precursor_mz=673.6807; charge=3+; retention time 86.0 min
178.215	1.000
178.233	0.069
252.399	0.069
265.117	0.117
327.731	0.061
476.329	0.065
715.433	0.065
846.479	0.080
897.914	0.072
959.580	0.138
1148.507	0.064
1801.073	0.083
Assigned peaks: y5+ (715.433), y6+ +M (846.479), y7+ +L (959.580), a2+ (265.117)
Shortlist:
#1 EYFSTFGEVLMVQVK[GG]K: 0.55
#2 something else: 0.45

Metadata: Organism of origin: Homo sapiens. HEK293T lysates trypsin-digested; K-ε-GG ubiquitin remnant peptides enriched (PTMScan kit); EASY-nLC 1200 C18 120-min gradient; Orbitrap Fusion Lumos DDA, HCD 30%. The enzyme used for digestion was trypsin. Instrument used: Orbitrap Fusion Lumos. Fragmentation used: HCD.